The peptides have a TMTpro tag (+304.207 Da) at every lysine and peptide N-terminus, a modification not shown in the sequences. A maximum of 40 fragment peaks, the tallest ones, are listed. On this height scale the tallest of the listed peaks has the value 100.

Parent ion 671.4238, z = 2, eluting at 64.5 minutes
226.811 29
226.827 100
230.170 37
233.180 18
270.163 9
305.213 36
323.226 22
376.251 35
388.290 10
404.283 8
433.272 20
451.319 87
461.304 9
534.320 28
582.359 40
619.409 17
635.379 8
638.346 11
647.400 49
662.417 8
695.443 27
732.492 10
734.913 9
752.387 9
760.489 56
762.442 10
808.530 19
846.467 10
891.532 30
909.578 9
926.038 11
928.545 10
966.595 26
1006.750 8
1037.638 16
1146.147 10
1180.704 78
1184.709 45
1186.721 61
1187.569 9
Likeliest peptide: AGTLIMK
Assignment confidence: 0.99
Molecular formula: C48[13C]14H110N10[15N]4O15S; Precursor error: -1.2 ppm; Matched intensity: 47%; Bonds covered: 6 of 6; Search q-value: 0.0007; Species: Bdellovibrio bacteriovorus; Precursor neutral mass: 1340.833 Da
Marked peaks: cleaved tag = 305.21 | b1+ = 376.25 | b2+ = 433.27 | y1+ = 451.32 | b3+ = 534.32 | y2+ = 582.36 | a4+ = 619.41 | b4+ = 647.40 | p-H2O++ = 662.42 | y3+ = 695.44 | a5+ = 732.49 | b5+ = 760.49 | y4+ = 808.53 | b6+ = 891.53 | y5+ = 909.58 | y6+ = 966.60

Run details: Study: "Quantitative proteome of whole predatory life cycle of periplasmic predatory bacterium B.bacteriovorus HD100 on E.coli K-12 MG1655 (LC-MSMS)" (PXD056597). Sample species: Bdellovibrio bacteriovorus HD100. Recorded for this sample: strain: HD100 and K-12 MG1655; material: cell pellet; genotype: wild type; medium: Ca/HEPES buffer. The digest was prepared with trypsin. These spectra were measured on Orbitrap Fusion Lumos.